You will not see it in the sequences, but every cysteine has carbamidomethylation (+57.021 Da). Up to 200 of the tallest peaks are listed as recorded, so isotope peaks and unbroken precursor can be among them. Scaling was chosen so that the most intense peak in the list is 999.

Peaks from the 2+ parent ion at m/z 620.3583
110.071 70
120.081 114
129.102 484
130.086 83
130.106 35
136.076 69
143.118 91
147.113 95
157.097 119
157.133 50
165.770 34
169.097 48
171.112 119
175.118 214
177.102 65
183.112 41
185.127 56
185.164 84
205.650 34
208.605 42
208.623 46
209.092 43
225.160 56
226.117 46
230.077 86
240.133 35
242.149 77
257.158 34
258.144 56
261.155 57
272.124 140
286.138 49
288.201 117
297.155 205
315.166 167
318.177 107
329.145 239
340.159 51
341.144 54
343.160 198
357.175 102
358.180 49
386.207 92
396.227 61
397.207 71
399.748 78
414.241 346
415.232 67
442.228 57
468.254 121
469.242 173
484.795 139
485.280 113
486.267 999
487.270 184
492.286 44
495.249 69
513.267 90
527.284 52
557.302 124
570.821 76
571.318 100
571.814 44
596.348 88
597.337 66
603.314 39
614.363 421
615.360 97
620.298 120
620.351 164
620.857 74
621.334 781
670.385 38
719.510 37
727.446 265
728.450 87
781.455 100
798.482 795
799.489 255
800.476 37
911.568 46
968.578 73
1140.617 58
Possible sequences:
- VGDGIAIKPAGNK: high
Precursor mass error: +3.0 ppm | Explained intensity: 62% | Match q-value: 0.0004 | Measured neutral mass: 1238.702 Da
Fragment matches: 147.113 y1+ +K; 261.155 y2+ +N; 318.177 y3+ +G; 486.267 y5+ +PA; 614.363 y6+ +K; 727.446 y7+ +I; 798.482 y8+ +A; 399.748 y8++; 911.568 y9+ +I; 484.795 y10++ +G; 570.821 y12++ +GD; 157.097 b2+ +VG; 272.124 b3+ +D; 329.145 b4+ +G; 442.228 b5+ +I; 513.267 b6+ +A; 130.086 y1-NH3+; 469.242 y5-NH3+; 597.337 y6-NH3+; 781.455 y8-NH3+; 129.102 a2+; 620.351 prec++; 143.118 GI-CO internal; 157.133 IA-CO internal; 169.097 PA internal; 171.112 GI internal; 185.127 IA internal; 226.117 PAG internal; 230.077 GDG internal; 242.149 GIA internal; 286.138 DGI internal; 340.159 PAGN internal; 343.160 GDGI internal; 357.175 DGIA internal; 130.106 a2+ isotope; 358.180 DGIA internal isotope; 487.270 y5+ isotope; 571.318 y12++ isotope; 615.360 y6+ isotope; 620.857 prec++ isotope; 728.450 y7+ isotope; 799.489 y8+ isotope

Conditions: Proteolysis was carried out with trypsin. The measurements used Q Exactive as the mass spectrometer and HCD for fragmentation.